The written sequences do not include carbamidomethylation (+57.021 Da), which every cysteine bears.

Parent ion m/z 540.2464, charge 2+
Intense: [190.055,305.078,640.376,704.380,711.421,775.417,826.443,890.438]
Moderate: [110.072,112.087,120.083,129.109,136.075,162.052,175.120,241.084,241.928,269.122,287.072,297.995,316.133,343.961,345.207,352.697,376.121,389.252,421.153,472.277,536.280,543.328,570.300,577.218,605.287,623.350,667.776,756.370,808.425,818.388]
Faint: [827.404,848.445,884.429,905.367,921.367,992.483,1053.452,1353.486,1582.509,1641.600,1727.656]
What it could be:
* [Acetyl]-M[Oxidation]DAPAM[Oxidation]LTR (prob. 0.99)
Modified residues: acetylation on the N-terminus, oxidation on M1 and oxidation on M6
Molecular formula: C43H74N12O16S2
Calculated monoisotopic mass: 1078.4787 Da
Share of listed intensity explained: 74%
Cleavages seen: 6 of 8
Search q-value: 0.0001
Neutral mass: 1078.478 Da
Order not fixed by the main ion series: P4-A5, L7-T8
What each peak is: 640.376 -> y_6-64; 704.380 -> y_6; 890.438 -> y_8; 826.443 -> y_8-64; 305.078 -> b_2; 190.055 -> b_1; 711.421 -> y_7-64; 775.417 -> y_7; 376.121 -> b_3; 543.328 -> y_5-64; 241.084 -> b_2-64; 112.087 -> immonium R-17; 175.120 -> y_1; 316.133 -> int(PAM[Oxidation]); 352.697 -> y_6^2+; 536.280 -> y_4; 287.072 -> b_2-18; 389.252 -> y_3; 905.367 -> b_8

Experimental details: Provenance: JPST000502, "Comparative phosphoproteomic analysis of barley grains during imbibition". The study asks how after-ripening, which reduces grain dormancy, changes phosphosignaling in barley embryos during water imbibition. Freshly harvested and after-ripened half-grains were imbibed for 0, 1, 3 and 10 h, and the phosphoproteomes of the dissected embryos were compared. Digestion was done with trypsin. Spectra from TripleTOF 5600.